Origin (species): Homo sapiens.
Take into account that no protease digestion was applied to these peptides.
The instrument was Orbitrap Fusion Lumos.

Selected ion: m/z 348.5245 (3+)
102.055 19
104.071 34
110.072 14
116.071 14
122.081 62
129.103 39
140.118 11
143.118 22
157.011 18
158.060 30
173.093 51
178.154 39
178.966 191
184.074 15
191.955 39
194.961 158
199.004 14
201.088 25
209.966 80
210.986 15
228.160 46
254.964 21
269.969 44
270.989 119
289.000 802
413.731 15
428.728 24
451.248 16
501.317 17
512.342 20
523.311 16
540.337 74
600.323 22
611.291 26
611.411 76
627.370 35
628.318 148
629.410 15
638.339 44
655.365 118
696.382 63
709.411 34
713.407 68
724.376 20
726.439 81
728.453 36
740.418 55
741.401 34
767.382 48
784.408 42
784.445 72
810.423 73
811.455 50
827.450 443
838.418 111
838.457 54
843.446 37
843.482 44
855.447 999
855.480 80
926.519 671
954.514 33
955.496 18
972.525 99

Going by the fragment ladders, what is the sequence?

At charge 3+, a precursor m/z of 348.5245 gives a neutral mass of 1042.552 Da.

y series from the C-terminal end, starting value H2O + H+ (19.018):
y(n) 728.453: +709.435 = a gap (residues unknown)
y(n) 843.482: +115.029 = D
y(n) 972.525: +129.043 = E
How far from the last y ion to MH+? 71.03 = A

The b-ion series, read from the N-terminus, with a start of 1.007 (one proton):
b2 201.088: +200.081 = maybe A + E, or C + P; order not shown
b(n) 628.318: +427.230 = a gap (residues unknown)
b(n) 741.401: +113.083 = L/I
b(n) 855.447: +114.046 = N
b(n) 954.514: +99.067 = V
What is left from the last b ion to MH+ less water: 71.03 = A

From b 628.318, y 728.453 and the neutral mass: 312.20 = tentatively R + R

The steps fix AED[312.20 Da]LNVA, where a mass stands for residues that they leave open. L is written for L/I.

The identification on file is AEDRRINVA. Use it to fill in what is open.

The gap of 312.20 is RR, calculated 312.202.
Peptide mass: 1042.552 Da (calculated).

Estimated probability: 99%
Ion assignments: E immonium 102.055, a2 173.093, b2 201.088, y7-17^2 413.731, internal-RRIN 540.337, a5 600.323, b5-17 611.291, b5 628.318, a6 713.407, b6-17 724.376, y6 728.453, b6 741.401, a7 827.450, b7-17 838.418, y7 843.482, b7 855.447, a8 926.519, b8 954.514, y8-17 955.496, y8 972.525